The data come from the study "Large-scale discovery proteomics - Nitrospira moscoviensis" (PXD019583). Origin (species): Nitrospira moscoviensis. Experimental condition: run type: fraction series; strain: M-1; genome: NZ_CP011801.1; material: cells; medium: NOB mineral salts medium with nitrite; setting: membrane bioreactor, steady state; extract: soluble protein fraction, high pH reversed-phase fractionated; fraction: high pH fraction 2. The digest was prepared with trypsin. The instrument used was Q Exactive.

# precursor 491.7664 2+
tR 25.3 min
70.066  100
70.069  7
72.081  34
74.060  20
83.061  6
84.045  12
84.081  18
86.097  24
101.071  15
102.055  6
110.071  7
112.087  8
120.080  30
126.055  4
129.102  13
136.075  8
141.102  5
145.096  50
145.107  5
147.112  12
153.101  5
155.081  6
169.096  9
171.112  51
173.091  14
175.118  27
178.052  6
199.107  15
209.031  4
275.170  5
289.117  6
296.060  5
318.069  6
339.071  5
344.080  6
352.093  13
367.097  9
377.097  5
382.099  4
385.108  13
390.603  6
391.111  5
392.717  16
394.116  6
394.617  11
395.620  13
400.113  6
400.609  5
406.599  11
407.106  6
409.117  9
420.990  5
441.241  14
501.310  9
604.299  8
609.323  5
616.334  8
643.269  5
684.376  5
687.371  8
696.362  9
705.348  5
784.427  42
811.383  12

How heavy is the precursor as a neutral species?
The calculation (m/z − 1.00728) × 2 returns 981.518 Da.

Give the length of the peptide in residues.
It contains 9 residues.

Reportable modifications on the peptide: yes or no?
Modifications to report: none.

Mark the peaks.
70.066 [Imm-P], 171.112 [a2+], 784.427 [y7+], 72.081 [Imm-V], 175.118 [y1+], 86.097 [Imm-L/I], 74.060 [a1+], 392.717 [y7++], 199.107 [b2+], 441.241 [y8++], 501.310 [y4+], 169.096 [int PA], 687.371 [y6+], 112.087 [Imm-R-NH3], 616.334 [y5+], 141.102 [int PA-CO]

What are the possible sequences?
TPPADVINR (99%)

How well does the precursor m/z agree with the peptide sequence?
We calculate m/z 491.7694, so the error is -6.2 ppm.